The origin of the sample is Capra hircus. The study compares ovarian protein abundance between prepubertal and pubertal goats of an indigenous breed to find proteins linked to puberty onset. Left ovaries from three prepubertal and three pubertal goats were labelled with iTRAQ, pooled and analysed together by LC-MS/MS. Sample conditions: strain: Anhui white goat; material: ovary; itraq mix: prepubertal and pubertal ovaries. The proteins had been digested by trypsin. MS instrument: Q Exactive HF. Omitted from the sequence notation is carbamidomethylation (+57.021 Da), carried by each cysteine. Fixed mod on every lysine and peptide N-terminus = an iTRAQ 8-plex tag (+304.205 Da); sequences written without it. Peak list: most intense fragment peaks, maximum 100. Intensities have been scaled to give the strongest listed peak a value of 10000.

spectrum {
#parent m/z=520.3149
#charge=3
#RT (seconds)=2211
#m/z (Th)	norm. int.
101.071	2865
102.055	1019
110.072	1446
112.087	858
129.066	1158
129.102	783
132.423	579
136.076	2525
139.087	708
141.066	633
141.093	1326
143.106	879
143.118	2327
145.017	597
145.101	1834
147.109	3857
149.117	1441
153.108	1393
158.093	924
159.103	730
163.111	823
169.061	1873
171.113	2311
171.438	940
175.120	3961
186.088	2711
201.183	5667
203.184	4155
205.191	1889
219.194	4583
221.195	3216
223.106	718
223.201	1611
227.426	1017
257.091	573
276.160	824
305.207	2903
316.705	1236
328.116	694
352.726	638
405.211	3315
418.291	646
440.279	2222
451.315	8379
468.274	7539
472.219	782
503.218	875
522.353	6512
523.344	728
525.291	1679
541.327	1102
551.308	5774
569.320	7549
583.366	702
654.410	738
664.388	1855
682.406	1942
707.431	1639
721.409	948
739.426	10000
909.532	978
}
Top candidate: YTIGLGQAK
Confidence: 99%
PTMs: only the fixed ones
Share of listed intensity explained: 52%
Source protein: Hydroxymethylglutaryl-CoA synthase (HMGCS1, A0A8C2R7E0)
Residues: 47-55
Measured neutral mass: 1557.923 Da
Annotated peaks: 101.071 -> immonium Q, 136.076 -> immonium Y, 143.118 -> int(IG-CO), 158.093 -> int(GQ-CO), 171.113 -> int(IG), 186.088 -> int(GQ), 440.279 -> a1, 451.315 -> y1, 468.274 -> b1, 522.353 -> y2, 541.327 -> a2, 551.308 -> b2-H2O, 569.320 -> b2, 654.410 -> a3, 664.388 -> b3-H2O, 682.406 -> b3, 707.431 -> y4, 721.409 -> b4-H2O, 739.426 -> b4, 909.532 -> b6